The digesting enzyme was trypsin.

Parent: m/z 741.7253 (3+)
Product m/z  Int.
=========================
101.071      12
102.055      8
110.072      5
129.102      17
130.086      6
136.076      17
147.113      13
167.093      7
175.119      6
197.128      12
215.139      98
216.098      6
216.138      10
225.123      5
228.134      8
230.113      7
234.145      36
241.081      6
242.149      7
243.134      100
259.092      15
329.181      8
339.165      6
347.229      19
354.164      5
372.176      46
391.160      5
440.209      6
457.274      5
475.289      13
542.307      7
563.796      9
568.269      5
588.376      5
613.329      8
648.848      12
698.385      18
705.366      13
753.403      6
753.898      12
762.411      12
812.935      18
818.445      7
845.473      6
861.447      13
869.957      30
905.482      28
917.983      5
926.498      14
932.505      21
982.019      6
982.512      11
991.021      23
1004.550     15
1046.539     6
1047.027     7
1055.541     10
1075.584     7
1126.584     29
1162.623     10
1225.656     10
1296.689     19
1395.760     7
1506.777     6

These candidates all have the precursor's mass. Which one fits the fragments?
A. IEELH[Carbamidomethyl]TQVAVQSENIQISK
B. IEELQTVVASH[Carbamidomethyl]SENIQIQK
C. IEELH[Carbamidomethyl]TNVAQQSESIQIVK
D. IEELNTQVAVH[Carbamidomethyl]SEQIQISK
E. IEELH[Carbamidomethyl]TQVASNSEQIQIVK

Best fit: D
Matching b and y ions: 12 for A, 8 for B, 7 for C, 23 for D and 7 for E.

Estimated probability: 0.90
Fragment annotation: 243.134 = b2, 215.139 = a2, 372.176 = b3, 234.145 = y2, 869.957 = y15^2, 1126.584 = y9, 991.021 = y17^2, 932.505 = y8, 347.229 = y3, 1296.689 = y11, 812.935 = y14^2, 698.385 = y12^2, 129.102 = y1-18, 259.092 = internal-EE, 926.498 = y16^2, 475.289 = y4, 861.447 = y15-17^2, 147.113 = y1, 101.071 = imm Q, 648.848 = y11^2, 753.898 = y13-17^2, 762.411 = y13^2, 982.512 = y17-17^2, 1225.656 = y10, 1055.541 = y18^2, 563.796 = y9^2, 228.134 = internal-LN, 102.055 = imm E, 613.329 = y10^2, 329.181 = internal-LNT, 242.149 = internal-QI, 1047.027 = y18-17^2, 1395.760 = y12, 230.113 = internal-TQ, 845.473 = y7, 982.019 = y17-18^2, 1046.539 = y18-18^2, 1506.777 = y13-17, 130.086 = y1-17, 216.098 = internal-NT, 753.403 = y13-18^2, 241.081 = internal-EE-18, 354.164 = b3-18, 588.376 = y5, 917.983 = y16-17^2, 225.123 = b2-18, 110.072 = imm H, 457.274 = y4-18